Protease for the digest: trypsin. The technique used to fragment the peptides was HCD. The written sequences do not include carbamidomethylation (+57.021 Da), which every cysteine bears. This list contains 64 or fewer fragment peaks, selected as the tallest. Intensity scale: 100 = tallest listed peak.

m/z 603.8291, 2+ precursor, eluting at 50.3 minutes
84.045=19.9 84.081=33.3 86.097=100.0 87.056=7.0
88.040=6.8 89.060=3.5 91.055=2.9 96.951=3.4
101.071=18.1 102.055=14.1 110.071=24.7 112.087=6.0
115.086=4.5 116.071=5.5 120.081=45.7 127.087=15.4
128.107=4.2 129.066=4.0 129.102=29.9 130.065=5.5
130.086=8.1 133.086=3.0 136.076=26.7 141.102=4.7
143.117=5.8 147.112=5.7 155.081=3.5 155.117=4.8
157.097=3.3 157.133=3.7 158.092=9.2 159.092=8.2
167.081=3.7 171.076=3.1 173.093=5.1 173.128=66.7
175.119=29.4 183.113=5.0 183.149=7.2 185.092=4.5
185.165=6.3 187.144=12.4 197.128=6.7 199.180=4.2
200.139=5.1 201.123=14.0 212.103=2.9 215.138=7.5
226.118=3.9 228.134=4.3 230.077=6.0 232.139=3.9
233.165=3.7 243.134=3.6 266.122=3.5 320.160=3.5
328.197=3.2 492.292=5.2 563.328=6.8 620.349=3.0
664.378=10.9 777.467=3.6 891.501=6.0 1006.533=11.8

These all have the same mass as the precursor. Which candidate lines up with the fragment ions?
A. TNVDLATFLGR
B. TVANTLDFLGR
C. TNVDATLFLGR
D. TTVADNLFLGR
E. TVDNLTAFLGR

The answer is E. Match counts for b and y ions: 5 for A, 5 for B, 4 for C, 3 for D and 9 for E.

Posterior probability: 99%
Fragment annotation: 175.12 y(1)+, 232.14 y(2)+, 492.29 y(4)+, 563.33 y(5)+, 664.38 y(6)+, 777.47 y(7)+, 891.50 y(8)+, 1006.53 y(9)+, 201.12 b(2)+, 158.09 y(1)-NH3+, 328.20 y(3)-NH3+, 183.11 b(2)-H2O+, 173.13 a(2)+, 155.08 internal TA-H2O, 173.09 internal TA, 187.14 internal LT-CO, 197.13 internal LT-H2O, 200.14 internal NL-CO, 215.14 internal LT, 228.13 internal NL, 230.08 internal DN, 320.16 internal TAF, 86.10 immonium L/I, 87.06 immonium N, 88.04 immonium D, 112.09 immonium R-NH3, 120.08 immonium F